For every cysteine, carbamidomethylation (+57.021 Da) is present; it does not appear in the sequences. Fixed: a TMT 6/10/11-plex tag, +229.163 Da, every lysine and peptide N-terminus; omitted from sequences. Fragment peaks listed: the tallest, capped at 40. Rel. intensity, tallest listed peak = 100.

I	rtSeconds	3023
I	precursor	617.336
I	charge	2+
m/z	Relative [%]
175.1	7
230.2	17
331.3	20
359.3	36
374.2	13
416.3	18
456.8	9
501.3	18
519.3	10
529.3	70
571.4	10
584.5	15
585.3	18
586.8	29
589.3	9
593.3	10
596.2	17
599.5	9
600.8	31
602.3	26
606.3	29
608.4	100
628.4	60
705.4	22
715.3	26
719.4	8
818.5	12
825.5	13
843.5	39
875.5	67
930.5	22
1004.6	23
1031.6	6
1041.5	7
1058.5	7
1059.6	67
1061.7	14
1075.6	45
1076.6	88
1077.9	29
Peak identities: 175.1 is y1, 519.3 is y4, 606.3 is y5, 705.4 is y6, 818.5 is y7, 875.5 is y8, 359.3 is b1, 416.3 is b2, 529.3 is b3, 628.4 is b4, 715.3 is b5, 843.5 is b6, 930.5 is b7, 1059.6 is b8, 374.2 is y3-NH3, 589.3 is y5-NH3, 825.5 is b6-H2O, 1041.5 is b8-H2O, 331.3 is a1, 1031.6 is a8, 501.3 is a3 or y4-H2O, 608.4 is parent-H2O++
Call: EGLVSQSER
Estimated confidence: 99%
Modified residues: only the fixed ones | Intensity explained: 62% | Bond coverage: 8 of 8 | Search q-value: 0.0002 | Source protein: D-serine dehydratase (PAPYR_1304, A0ABQ8UX33) | Position in protein: 100-108 | Taxon: Paratrimastix pyriformis | Observed mass: 1232.657 Da

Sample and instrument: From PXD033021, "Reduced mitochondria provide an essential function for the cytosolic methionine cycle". Material from Paratrimastix pyriformis was analysed. Differential centrifugation fractions (9 pellets plus cytosol); SP3 trypsin digestion; TMT10plex labelling; pooled and high-pH reversed-phase fractionated into 8 fractions; nanoLC on 50 cm EASY-Spray column, Orbitrap Fusion SPS-MS3. Experimental condition: material: cells; tmt channels: differential centrifugation subcellular fractions (LOPIT). The protein sample was treated with trypsin for digestion. Fragmentation was carried out by CID, with Orbitrap Fusion as the instrument. The fragment scans are low resolution (about ±0.5 m/z).